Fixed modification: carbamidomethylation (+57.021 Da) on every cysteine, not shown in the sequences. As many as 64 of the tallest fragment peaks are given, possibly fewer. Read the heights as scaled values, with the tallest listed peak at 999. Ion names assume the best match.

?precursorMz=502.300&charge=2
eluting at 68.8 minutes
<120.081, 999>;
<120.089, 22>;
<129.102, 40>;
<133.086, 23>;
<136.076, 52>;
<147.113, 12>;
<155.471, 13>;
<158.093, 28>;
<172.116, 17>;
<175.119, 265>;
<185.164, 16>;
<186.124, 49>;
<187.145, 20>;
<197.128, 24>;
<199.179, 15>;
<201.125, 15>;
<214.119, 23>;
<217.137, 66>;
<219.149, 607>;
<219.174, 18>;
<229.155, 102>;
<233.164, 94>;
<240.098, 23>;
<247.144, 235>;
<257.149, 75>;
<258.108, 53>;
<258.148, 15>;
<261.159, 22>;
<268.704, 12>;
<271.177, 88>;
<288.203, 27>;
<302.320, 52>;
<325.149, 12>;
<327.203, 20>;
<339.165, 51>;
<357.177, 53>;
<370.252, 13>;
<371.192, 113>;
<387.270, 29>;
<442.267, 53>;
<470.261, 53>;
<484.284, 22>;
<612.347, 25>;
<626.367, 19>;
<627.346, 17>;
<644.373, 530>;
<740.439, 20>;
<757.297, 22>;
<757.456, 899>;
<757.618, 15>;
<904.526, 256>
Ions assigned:
120.081 immonium F
158.093 y1-NH3
175.119 y1
186.124 int(NV-CO)
214.119 int(NV)
219.149 a2
229.155 int(LE(me)-CO)
233.164 int(FL-CO)
240.098 int(E(me)N-H2O)
247.144 b2
257.149 int(LE(me))
258.108 int(E(me)N)
261.159 int(FL)
271.177 y2-NH3
288.203 y2
327.203 int(NVI)
339.165 int(E(me)NV-H2O)
357.177 int(E(me)NV)
371.192 int(LE(me)N)
387.270 y3
470.261 int(LE(me)NV)
484.284 y4-NH3
626.367 y5-H2O
627.346 y5-NH3
644.373 y5
757.456 y6
904.526 y7
Best candidate: VFLE(me)NVIR (confidence 90%)
Calculated mass: 1002.5862 Da
Explained intensity: 89%
Bonds covered: 6 of 7
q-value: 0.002
Precursor neutral mass: 1002.585 Da
Order taken from the database: E4-N5

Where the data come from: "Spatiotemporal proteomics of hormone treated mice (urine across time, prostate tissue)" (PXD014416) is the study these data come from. The origin of the sample is Mus musculus. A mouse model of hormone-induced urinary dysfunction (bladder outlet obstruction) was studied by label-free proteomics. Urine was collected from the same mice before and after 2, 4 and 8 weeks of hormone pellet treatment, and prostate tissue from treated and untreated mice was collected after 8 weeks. Recorded for this sample: material: prostate; treatment: untreated; time: 8 weeks. Proteins were digested with trypsin. Instrument used: Q Exactive. Fragmentation used: HCD.